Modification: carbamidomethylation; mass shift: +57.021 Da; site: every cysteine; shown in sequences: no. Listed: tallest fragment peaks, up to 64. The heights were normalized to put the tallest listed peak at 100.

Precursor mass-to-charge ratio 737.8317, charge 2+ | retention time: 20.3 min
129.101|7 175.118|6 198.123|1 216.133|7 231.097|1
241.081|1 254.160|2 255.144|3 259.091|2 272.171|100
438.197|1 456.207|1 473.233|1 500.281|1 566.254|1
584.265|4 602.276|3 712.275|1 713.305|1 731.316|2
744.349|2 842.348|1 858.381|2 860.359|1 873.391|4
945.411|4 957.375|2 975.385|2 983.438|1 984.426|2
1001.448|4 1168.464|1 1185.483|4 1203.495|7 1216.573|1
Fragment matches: [(175.118, "y1 +R"), (272.171, "y2 +P"), (500.281, "y4 +ID"), (744.349, "y6 +ED"), (873.391, "y7 +E"), (1001.448, "y8 +Q"), (1216.573, "y10 +SK"), (259.091, "b2 +EE"), (602.276, "b5 +SKQ"), (731.316, "b6 +E"), (860.359, "b7 +E"), (975.385, "b8 +D"), (1203.495, "b10 +ID"), (254.160, "y2-18"), (255.144, "y2-17"), (983.438, "y8-18"), (984.426, "y8-17"), (241.081, "b2-18"), (456.207, "b4-18"), (584.265, "b5-18"), (713.305, "b6-18"), (842.348, "b7-18"), (957.375, "b8-18"), (1185.483, "b10-18"), (231.097, "a2"), (198.123, "SK-18 internal"), (216.133, "SK internal"), (473.233, "ESKQ internal")]
Leading candidate: EESKQEEDIDPR, 99%
PTMs: none
Molecular formula: C59H95N17O27
Mass error: -6.4 ppm
Share of listed intensity explained: 91%
Bond coverage: 8 of 11
Source protein: DUF177 domain-containing protein (Fjoh_0648, A5FM91)
Position in protein: 158-169
Organism: Flavobacterium johnsoniae

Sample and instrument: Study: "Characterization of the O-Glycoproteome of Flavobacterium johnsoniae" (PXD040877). Source species: Flavobacterium johnsoniae UW101. Cells fractionated into membrane, soluble and culture fluid; SDS-PAGE, 12 gel bands excised, in-gel trypsin digestion; label-free LC-MS/MS on Orbitrap Fusion Lumos. The sample: strain: UW101; material: soluble fraction; extract: SDS-PAGE gel bands, trypsin digest. Enzymatic digestion was performed using trypsin. Spectrometer: Orbitrap Fusion Lumos.